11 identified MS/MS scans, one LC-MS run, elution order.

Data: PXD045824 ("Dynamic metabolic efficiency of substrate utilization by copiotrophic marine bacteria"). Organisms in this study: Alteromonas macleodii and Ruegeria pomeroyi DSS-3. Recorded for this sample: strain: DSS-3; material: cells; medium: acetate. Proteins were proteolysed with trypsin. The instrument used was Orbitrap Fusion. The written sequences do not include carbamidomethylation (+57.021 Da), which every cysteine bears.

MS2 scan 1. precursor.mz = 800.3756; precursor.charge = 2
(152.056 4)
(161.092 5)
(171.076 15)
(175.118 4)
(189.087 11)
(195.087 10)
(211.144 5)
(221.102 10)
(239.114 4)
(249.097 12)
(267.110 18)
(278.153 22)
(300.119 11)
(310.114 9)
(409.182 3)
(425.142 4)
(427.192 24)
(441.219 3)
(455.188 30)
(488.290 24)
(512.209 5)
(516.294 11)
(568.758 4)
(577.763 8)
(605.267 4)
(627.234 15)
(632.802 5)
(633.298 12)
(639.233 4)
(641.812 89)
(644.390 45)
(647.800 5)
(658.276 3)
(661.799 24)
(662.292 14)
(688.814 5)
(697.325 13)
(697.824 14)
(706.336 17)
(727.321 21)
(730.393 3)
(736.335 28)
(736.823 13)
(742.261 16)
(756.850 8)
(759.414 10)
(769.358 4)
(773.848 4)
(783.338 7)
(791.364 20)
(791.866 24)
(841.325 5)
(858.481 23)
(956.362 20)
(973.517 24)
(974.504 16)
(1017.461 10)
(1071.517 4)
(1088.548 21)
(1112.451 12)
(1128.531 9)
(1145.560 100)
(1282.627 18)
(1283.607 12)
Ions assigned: 161.092 -> a2; 171.076 -> b2-18; 189.087 -> b2; 195.087 -> int(HG); 211.144 -> int(PI); 239.114 -> int(EH-28); 249.097 -> int(EH-18); 267.110 -> int(EH); 278.153 -> y2; 300.119 -> b3-18; 310.114 -> int(HGD); 425.142 -> int(HGDD); 427.192 -> a4; 455.188 -> b4; 488.290 -> y4; 512.209 -> b5; 605.267 -> b11^2; 627.234 -> b6; 632.802 -> y11-18^2; 633.298 -> y11-17^2; 641.812 -> y11^2; 644.390 -> y5; 661.799 -> b12^2; 697.325 -> y12-18^2; 697.824 -> y12-17^2; 706.336 -> y12^2; 727.321 -> b13^2; 742.261 -> b7; 756.850 -> y13^2; 759.414 -> y6; 791.364 -> parent-18^2; 791.866 -> parent-17^2; 841.325 -> b8; 858.481 -> y7; 956.362 -> b9; 973.517 -> y8; 1071.517 -> y9-17; 1088.548 -> y9; 1112.451 -> b10; 1128.531 -> y10-17; 1145.560 -> y10; 1282.627 -> y11
Candidate peptides:
1. STEHGDDVDRPIMK (confidence 0.99)
Modifications: none | Calculated mass: 1598.7359 Da | Precursor error: +0.5 ppm | Residues the ladder does not order: none

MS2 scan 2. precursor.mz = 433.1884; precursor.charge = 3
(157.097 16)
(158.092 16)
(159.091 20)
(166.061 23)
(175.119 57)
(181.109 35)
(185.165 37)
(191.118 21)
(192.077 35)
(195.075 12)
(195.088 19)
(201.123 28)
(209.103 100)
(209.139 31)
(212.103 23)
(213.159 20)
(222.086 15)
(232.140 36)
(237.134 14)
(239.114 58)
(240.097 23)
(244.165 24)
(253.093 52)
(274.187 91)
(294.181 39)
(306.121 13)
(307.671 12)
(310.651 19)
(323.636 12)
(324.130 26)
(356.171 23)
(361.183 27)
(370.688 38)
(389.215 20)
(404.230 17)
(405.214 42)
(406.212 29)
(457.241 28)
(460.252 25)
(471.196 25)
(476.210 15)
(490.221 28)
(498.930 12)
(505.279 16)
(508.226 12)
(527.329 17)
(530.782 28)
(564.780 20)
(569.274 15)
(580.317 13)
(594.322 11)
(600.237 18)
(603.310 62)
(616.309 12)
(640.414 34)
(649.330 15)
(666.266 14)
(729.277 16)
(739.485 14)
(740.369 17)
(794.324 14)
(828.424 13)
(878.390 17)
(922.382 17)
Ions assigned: 191.118 -> a2; 294.181 -> y2; 356.171 -> b3; 404.230 -> y3-18; 405.214 -> y3-17; 471.196 -> b4; 569.274 -> y4; 600.237 -> b5; 729.277 -> b6; 878.390 -> y7-64
Candidate peptides:
1. FAHDEEM(ox)QFK (confidence 0.90)
Modifications: oxidation on M7 | Calculated mass: 1296.5445 Da | Precursor error: -0.9 ppm | Residues the ladder does not order: F1-H3, M7-Q8, F9-K10
Likely co-fragmented peptide: EQEVAHLEEGR, charge 3, m/z 432.88; its peaks: 175.119 -> y1; 232.140 -> y2; 361.183 -> y3; 490.221 -> y4; 603.310 -> y5; 740.369 -> y6

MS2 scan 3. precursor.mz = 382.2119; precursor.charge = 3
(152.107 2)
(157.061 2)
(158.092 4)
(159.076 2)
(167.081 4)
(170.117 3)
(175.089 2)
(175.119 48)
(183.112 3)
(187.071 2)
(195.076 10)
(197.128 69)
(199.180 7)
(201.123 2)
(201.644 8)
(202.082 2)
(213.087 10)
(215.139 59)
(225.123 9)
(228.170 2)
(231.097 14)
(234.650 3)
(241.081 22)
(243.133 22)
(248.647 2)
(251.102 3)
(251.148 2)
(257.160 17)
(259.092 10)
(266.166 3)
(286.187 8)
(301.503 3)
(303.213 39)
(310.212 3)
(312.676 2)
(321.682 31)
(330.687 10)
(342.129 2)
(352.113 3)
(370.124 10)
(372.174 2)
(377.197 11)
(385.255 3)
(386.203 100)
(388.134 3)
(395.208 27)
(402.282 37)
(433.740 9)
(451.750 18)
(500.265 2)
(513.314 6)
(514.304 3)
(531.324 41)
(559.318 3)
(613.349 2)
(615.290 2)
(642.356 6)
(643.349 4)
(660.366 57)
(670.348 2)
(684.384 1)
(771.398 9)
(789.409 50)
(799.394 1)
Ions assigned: 158.092 -> y1-17; 175.119 -> y1; 201.644 -> y3^2; 215.139 -> a2; 225.123 -> b2-18; 228.170 -> int(VK); 231.097 -> int(EE-28); 241.081 -> int(EE-18); 243.133 -> b2; 257.160 -> y4-18^2; 259.092 -> int(EE); 266.166 -> y4^2; 286.187 -> y2-17; 301.503 -> y7^3; 303.213 -> y2; 321.682 -> y5-18^2; 330.687 -> y5^2; 370.124 -> int(EEE-18); 372.174 -> int(IEE); 385.255 -> y3-17; 386.203 -> y6-18^2; 388.134 -> int(EEE); 395.208 -> y6^2; 402.282 -> y3; 451.750 -> y7^2; 513.314 -> y4-18; 531.324 -> y4; 642.356 -> y5-18; 660.366 -> y5; 771.398 -> y6-18; 789.409 -> y6
Candidate peptides:
1. ELIEEEVKR (confidence 0.99)
Modifications: none | Calculated mass: 1143.6136 Da | Precursor error: +0.3 ppm | Residues the ladder does not order: E1-L2

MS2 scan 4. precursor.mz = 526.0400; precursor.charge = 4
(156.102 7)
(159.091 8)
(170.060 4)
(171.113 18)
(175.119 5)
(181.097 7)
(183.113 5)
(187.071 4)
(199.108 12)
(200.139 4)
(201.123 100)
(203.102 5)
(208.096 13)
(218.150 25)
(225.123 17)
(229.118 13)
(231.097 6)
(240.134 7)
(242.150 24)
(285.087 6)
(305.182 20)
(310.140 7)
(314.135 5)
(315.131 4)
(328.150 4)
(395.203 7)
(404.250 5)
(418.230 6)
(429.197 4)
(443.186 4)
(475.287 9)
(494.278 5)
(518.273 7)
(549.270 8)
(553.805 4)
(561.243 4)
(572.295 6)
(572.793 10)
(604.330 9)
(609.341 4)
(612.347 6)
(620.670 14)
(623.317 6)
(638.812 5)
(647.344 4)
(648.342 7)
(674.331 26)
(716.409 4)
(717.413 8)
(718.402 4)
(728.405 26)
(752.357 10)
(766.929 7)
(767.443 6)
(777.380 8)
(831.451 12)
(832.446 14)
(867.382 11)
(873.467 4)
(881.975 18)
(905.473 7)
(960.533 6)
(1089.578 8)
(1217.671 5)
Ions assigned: 171.113 -> int(AV); 181.097 -> int(PT-18); 199.108 -> int(PT); 200.139 -> y2-18; 201.123 -> y2-17; 203.102 -> int(TT); 218.150 -> y2; 225.123 -> b2-17; 231.097 -> int(TE); 242.150 -> b2; 305.182 -> y3; 310.140 -> int(PTE-18); 328.150 -> int(PTE); 404.250 -> y4; 429.197 -> int(PTET); 475.287 -> y5; 604.330 -> y6; 609.341 -> y11^2; 620.670 -> y17^3; 716.409 -> y13^2; 717.413 -> y7; 766.929 -> y14^2; 831.451 -> y15^2; 832.446 -> y8; 873.467 -> y16-17^2; 881.975 -> y16^2; 960.533 -> y9; 1089.578 -> y10; 1217.671 -> y11
Candidate peptides:
1. LQPTETTLKEKDIEAVSAK (confidence 0.99)
Modifications: none | Calculated mass: 2100.1314 Da | Precursor error: -0.2 ppm | Residues the ladder does not order: L1-Q2, T7-L8, A18-K19
Likely co-fragmented peptide: DIADQQKEVMAEAK, charge 3, m/z 525.93; its peaks: 229.118 -> b2; 418.230 -> y4; 549.270 -> y5; 648.342 -> y6; 777.380 -> y7; 905.473 -> y8

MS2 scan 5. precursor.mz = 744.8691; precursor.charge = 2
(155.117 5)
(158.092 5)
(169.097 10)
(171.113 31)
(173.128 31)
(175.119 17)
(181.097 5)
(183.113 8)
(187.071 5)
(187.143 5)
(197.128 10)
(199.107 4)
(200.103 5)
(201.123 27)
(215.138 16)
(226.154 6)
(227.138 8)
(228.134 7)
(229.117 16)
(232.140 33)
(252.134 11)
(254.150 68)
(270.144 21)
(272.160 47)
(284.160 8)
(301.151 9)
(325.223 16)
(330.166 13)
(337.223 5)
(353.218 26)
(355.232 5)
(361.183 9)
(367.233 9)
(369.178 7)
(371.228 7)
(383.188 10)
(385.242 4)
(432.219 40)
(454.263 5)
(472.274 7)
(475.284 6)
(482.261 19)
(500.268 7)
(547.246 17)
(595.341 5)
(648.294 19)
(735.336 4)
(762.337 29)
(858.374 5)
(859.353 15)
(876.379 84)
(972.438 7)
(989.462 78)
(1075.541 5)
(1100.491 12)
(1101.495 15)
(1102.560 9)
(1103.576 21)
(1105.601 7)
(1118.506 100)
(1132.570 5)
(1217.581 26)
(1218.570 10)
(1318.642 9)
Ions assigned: 158.092 -> y1-17; 171.113 -> b2; 173.128 -> int(TV-28); 175.119 -> y1; 183.113 -> int(TV-18); 187.071 -> int(DA); 187.143 -> int(LT-28); 197.128 -> int(LT-18); 201.123 -> int(TV); 215.138 -> int(LT); 228.134 -> int(IN); 229.117 -> int(VE); 232.140 -> y2; 254.150 -> b3-18; 272.160 -> b3; 330.166 -> int(TVE); 353.218 -> b4-18; 361.183 -> y3; 371.228 -> b4; 432.219 -> y4; 472.274 -> a5; 482.261 -> b5-18; 500.268 -> b5; 547.246 -> y5; 595.341 -> b6-18; 648.294 -> y6; 762.337 -> y7; 858.374 -> y8-18; 859.353 -> y8-17; 876.379 -> y8; 972.438 -> y9-17; 989.462 -> y9; 1100.491 -> y10-18; 1101.495 -> y10-18 isotope; 1118.506 -> y10; 1217.581 -> y11
Candidate peptides:
1. GLTVEINNTDAEGR (confidence 0.99)
Modifications: none | Calculated mass: 1487.7216 Da | Precursor error: +1.4 ppm | Residues the ladder does not order: G1-L2

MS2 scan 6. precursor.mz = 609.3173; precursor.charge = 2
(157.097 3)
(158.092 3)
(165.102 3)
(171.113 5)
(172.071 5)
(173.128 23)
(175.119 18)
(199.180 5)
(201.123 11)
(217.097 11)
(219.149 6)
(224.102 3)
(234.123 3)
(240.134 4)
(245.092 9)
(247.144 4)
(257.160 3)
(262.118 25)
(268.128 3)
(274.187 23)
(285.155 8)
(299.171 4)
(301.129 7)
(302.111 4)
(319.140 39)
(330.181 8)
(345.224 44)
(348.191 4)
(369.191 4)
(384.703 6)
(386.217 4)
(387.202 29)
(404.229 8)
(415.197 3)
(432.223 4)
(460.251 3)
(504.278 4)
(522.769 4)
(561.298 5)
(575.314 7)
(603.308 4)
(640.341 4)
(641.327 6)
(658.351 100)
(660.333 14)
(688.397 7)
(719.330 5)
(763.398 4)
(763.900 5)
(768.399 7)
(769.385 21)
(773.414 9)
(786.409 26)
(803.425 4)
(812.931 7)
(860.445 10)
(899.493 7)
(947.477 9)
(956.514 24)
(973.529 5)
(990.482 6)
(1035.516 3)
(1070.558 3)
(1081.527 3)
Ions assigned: 158.092 -> y1-17; 171.113 -> int(GL); 172.071 -> int(NG); 175.119 -> y1; 234.123 -> a2; 245.092 -> b2-17; 262.118 -> b2; 285.155 -> int(NGL); 299.171 -> int(GLQ); 301.129 -> b3-18; 302.111 -> b3-17; 319.140 -> b3; 345.224 -> y3; 384.703 -> y7-18^2; 404.229 -> a4; 415.197 -> b4-17; 432.223 -> b4; 460.251 -> y4; 561.298 -> y5; 640.341 -> y6-18; 641.327 -> y6-17; 658.351 -> y6; 768.399 -> y7-18; 769.385 -> y7-17; 786.409 -> y7; 899.493 -> y8; 956.514 -> y9; 1070.558 -> y10
Candidate peptides:
1. FNGLQPTDGLR (confidence 0.99)
Modifications: none | Calculated mass: 1216.6200 Da | Precursor error: +0.0 ppm | Residues the ladder does not order: G9-L10

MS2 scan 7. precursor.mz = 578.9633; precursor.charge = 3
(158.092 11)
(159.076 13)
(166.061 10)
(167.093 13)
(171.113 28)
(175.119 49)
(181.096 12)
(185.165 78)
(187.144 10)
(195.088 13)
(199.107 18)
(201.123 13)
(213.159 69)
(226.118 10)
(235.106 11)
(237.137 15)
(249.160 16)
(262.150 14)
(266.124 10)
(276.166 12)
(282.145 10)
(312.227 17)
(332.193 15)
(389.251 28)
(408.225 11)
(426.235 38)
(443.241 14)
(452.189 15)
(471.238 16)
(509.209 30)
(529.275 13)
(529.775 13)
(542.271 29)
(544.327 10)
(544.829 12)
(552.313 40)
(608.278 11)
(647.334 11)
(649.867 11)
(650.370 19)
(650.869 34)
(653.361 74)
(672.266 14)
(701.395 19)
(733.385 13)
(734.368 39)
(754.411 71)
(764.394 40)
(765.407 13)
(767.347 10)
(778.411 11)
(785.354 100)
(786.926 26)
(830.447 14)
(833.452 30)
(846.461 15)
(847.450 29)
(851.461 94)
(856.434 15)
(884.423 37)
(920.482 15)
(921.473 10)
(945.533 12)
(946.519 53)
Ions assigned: 158.092 -> y1-17; 167.093 -> int(GH-28); 171.113 -> int(PT-28); 175.119 -> y1; 181.096 -> int(PT-18); 195.088 -> int(GH); 199.107 -> int(PT); 249.160 -> a2; 266.124 -> int(GHA); 276.166 -> y2; 389.251 -> y3; 426.235 -> y7^2; 443.241 -> a4; 471.238 -> b4; 542.271 -> b5; 552.313 -> y4; 653.361 -> y5; 754.411 -> y6; 767.347 -> b8-18; 785.354 -> b8; 833.452 -> y7-18; 851.461 -> y7; 856.434 -> a9; 884.423 -> b9
Candidate peptides:
1. LYGHAGADVPTTYLTR (confidence 0.99)
Modifications: none | Calculated mass: 1733.8737 Da | Precursor error: -3.2 ppm | Residues the ladder does not order: L1-H4, G6-D8

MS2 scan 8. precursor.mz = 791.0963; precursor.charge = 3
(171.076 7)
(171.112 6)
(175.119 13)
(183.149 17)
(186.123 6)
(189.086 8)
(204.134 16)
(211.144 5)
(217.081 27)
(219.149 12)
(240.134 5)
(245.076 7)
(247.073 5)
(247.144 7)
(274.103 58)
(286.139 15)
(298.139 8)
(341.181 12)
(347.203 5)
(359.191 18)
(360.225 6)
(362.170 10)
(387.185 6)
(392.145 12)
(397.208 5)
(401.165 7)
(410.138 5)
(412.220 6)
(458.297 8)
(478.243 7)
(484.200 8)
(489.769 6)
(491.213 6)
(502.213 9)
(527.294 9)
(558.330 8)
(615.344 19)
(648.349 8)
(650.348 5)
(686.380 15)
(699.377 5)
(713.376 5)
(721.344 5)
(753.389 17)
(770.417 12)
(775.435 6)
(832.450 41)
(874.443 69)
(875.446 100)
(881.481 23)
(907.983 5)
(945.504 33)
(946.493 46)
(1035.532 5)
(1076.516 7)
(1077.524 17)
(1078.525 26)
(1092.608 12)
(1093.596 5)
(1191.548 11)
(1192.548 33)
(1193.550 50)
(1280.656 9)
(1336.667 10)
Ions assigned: 186.123 -> y2-18; 204.134 -> y2; 360.225 -> y4; 489.769 -> b9^2; 527.294 -> b5; 558.330 -> y6; 615.344 -> y7; 686.380 -> y8; 713.376 -> b13^2; 753.389 -> b7; 881.481 -> b8; 1280.656 -> y13
Candidate peptides:
1. AGLREPEKPIGNYLFAGPTGVGK (confidence 0.90)
Modifications: none | Calculated mass: 2370.2696 Da | Precursor error: -1.1 ppm | Residues the ladder does not order: A1-E5, P6-E7, G11-Y13, L14-F15, P18-T19, G20-V21, G22-K23

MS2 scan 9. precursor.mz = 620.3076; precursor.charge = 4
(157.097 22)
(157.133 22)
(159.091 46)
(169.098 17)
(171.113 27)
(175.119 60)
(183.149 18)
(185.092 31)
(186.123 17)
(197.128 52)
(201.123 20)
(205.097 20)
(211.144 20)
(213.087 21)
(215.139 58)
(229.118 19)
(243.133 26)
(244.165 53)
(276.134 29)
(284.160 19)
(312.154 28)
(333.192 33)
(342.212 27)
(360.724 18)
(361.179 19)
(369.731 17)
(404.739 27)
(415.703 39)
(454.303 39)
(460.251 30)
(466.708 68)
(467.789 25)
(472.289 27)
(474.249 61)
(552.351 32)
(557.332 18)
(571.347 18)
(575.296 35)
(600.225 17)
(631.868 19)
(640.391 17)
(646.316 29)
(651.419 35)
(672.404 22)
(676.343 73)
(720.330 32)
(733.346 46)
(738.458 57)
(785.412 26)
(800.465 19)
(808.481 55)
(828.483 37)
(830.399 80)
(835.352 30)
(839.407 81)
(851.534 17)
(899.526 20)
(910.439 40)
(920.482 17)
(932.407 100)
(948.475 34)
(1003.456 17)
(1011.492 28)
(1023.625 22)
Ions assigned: 159.091 -> imm(W); 169.098 -> b2-17; 186.123 -> b2; 333.192 -> y2; 466.708 -> y8^2; 720.330 -> y6; 835.352 -> y7; 932.407 -> y8; 1003.456 -> y9
Candidate peptides:
1. GKLNCGVTTGLVGFAAPDSNGEWK (confidence 0.90)
Modifications: only the fixed ones | Calculated mass: 2477.2009 Da | Precursor error: +0.2 ppm | Residues the ladder does not order: G1-K2, L3-A15, S19-E22, W23-K24

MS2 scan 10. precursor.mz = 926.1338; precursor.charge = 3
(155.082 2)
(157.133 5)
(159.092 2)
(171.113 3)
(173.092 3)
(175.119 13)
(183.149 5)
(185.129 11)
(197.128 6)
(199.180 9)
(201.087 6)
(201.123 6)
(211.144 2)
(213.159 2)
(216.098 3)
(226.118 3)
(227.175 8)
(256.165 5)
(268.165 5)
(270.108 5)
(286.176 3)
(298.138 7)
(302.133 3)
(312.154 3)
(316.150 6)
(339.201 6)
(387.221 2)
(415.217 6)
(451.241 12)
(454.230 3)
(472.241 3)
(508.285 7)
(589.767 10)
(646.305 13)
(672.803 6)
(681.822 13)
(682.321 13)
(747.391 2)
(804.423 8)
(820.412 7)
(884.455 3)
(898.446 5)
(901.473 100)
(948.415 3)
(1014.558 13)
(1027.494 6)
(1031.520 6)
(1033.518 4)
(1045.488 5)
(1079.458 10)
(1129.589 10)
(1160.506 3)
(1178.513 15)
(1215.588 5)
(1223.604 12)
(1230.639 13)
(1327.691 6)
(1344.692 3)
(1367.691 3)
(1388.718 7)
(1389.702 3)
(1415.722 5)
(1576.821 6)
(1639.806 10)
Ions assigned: 155.082 -> int(PG); 157.133 -> a2; 171.113 -> int(AV); 173.092 -> int(AT); 175.119 -> y1; 183.149 -> int(IP-28); 185.129 -> b2; 201.087 -> int(AE); 211.144 -> int(IP); 213.159 -> int(VI); 216.098 -> int(TGG); 256.165 -> int(IAA); 268.165 -> b3-18; 286.176 -> b3; 302.133 -> int(TAE); 339.201 -> b4-18; 451.241 -> y9^2; 747.391 -> y7; 804.423 -> y8; 884.455 -> y9-17; 901.473 -> y9; 948.415 -> b10; 1014.558 -> y10; 1079.458 -> b11; 1129.589 -> y11; 1160.506 -> b12-18; 1178.513 -> b12; 1230.639 -> y12
Candidate peptides:
1. IATAESCTGGMVIAALTDIPGSSAVVER (confidence 0.90)
Modifications: only the fixed ones | Calculated mass: 2775.3783 Da | Precursor error: +0.5 ppm | Residues the ladder does not order: I1-A2, A4-G10, I13-L16, S22-E27
Likely co-fragmented peptide: LSDVLWSQPLPLVDGIHRFPQEMT, charge 3, m/z 926.81; its peaks: 201.123 -> b2; 316.150 -> b3; 415.217 -> b4; 1045.488 -> y8; 1215.588 -> y10

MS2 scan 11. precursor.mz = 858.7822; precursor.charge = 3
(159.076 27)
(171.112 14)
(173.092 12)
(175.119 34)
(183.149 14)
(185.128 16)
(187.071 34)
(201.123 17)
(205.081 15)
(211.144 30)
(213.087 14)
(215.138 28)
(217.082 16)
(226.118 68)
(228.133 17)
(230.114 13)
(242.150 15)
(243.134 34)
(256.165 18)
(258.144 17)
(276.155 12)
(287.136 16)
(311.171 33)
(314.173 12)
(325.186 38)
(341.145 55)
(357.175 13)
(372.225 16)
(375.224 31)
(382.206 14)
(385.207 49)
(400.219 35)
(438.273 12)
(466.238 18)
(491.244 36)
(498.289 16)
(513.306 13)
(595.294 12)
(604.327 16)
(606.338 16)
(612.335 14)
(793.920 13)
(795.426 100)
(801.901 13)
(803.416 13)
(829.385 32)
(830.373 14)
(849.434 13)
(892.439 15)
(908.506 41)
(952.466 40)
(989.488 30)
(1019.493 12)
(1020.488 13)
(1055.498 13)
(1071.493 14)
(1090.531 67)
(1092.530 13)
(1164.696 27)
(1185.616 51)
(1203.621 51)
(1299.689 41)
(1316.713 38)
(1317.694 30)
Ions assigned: 256.165 -> b3; 258.144 -> y2-18; 276.155 -> y2; 314.173 -> int(ALE); 325.186 -> int(LNP); 341.145 -> int(PDQ); 357.175 -> int(ELN); 375.224 -> y3; 385.207 -> b4; 438.273 -> int(PQVL); 498.289 -> b5; 612.335 -> b6; 795.426 -> y7; 803.416 -> y14-17^2; 908.506 -> y8; 952.466 -> b9; 1185.616 -> y10
Candidate peptides:
1. AALELNPDQPQVLNYLGYSLVEK (confidence 0.90)
Modifications: none | Calculated mass: 2573.3377 Da | Precursor error: -5.0 ppm | Residues the ladder does not order: A1-L3, P7-Q9, P10-L13, N14-Y15, G17-L20, E22-K23